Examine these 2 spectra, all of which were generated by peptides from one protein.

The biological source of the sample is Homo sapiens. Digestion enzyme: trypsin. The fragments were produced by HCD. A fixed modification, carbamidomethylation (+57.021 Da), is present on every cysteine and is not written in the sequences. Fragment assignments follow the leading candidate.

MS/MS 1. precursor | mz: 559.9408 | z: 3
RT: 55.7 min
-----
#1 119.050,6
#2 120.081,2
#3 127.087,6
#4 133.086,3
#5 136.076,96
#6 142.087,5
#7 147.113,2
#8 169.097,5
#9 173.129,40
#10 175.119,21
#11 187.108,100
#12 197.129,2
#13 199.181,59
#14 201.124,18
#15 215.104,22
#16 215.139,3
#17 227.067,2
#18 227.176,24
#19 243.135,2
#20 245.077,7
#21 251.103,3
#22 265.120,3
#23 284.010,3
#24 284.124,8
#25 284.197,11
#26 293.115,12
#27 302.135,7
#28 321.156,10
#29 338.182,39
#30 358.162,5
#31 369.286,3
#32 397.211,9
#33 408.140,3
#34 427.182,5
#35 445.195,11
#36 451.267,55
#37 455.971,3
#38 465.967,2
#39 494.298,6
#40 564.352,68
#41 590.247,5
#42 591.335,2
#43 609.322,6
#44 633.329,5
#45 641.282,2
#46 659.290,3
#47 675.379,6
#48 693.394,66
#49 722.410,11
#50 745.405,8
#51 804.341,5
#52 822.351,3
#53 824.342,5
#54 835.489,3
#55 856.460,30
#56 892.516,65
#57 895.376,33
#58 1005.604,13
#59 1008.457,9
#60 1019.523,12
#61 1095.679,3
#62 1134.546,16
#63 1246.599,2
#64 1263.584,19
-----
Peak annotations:
187.108,a2
136.076,imm Y
564.352,y4
693.394,y5
199.181,internal LL-CO
451.267,y3
173.129,internal SI-CO
338.182,y2
856.460,y6
227.176,internal LL
215.104,b2
175.119,y1
1263.584,y9
201.124,internal SI
1134.546,y8
1019.523,y7
293.115,internal YE
445.195,internal SIED
321.156,y2-NH3
397.211,b4-H2O
284.124,b3-H2O
302.135,b3
245.077,internal ED
675.379,y5-H2O
358.162,internal IED
804.341,b7-H2O
215.139,internal IE-CO
822.351,b7
265.120,internal YE-CO
659.290,b6
408.140,internal EDY
641.282,b6-H2O
227.067,internal ED-H2O
243.135,internal IE
Candidates: {"N(+0.98)VSIEDYYELLYR": "99%"}

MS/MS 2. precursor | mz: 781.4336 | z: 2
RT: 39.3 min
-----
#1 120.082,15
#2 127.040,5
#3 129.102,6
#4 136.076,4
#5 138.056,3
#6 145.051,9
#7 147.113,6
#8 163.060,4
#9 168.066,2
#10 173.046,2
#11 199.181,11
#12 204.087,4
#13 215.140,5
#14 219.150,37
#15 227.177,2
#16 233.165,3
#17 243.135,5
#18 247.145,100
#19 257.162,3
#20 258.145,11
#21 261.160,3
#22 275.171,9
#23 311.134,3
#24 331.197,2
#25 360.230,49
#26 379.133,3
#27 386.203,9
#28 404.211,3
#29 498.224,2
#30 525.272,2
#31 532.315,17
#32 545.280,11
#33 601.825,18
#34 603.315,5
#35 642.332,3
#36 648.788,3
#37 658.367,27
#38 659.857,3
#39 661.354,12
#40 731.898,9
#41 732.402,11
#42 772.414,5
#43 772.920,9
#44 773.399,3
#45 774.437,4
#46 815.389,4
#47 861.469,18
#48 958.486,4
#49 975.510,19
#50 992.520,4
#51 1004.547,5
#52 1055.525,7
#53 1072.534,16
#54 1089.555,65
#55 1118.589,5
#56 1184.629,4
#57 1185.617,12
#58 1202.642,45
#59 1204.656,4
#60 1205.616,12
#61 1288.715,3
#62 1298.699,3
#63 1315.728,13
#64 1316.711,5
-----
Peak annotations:
247.145,b2
1089.555,y9
360.230,b3
1202.642,y10
219.150,a2
658.367,y11++
975.510,y8
861.469,y7
601.825,y10++
532.315,y4
1072.534,y9-NH3
120.082,imm F
1315.728,y11
1185.617,y10-NH3
661.354,y5
199.181,internal II-CO
545.280,y9++
732.402,y12++ isotope
258.145,y2-NH3
772.920,prec-NH3++
275.171,y2
386.203,y3-H2O
731.898,y12++
147.113,y1
129.102,y1-H2O
243.135,internal LE
215.140,internal LE-CO
958.486,y8-NH3
1184.629,y10-H2O
774.437,y6
1298.699,y11-NH3
257.162,y2-H2O
404.211,y3
233.165,internal FI-CO
261.160,internal FI
227.177,internal II
Candidates: {"VFIINNSLEKEQK": "99%"}

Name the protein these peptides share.
Interleukin-22 receptor subunit alpha-2 (IL22RA2, Q969J5).

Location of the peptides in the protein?
NVSIEDYYELLYR (192-204), VFIINNSLEKEQK (205-217).

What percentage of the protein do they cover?
They cover 26 of 263 residues (10%).